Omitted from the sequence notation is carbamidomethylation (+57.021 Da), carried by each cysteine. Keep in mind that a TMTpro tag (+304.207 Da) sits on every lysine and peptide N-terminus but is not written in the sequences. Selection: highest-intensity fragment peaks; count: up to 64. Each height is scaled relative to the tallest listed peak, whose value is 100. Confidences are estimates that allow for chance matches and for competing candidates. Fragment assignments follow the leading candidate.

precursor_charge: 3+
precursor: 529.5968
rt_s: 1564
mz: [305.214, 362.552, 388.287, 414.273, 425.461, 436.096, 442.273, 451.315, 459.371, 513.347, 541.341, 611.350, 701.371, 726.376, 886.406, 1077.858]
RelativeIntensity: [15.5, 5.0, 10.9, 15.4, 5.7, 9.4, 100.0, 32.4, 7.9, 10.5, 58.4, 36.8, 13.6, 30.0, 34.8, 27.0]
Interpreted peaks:
| m/z | ion |
|---|---|
| 451.315 | y1 +K |
| 611.350 | y2 +C |
| 726.376 | y3 +D |
| 886.406 | y4 +C |
| 442.273 | b1 +H |
| 541.341 | b2 +V |
| 701.371 | b3 +C |
| 414.273 | a1 |
| 513.347 | a2 |
| 436.096 | internal-CCD |
| 305.214 | intact tag |
Peptide: HVCCDCK
Estimated confidence: 0.99
Monoisotopic mass: 1585.7660 Da | Matched intensity: 86% | Bonds covered: 6 of 6 | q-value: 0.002 | Stretches of unproven order: none

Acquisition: Organism(s): Homo sapiens. Cleaved with trypsin. Recorded on Q Exactive.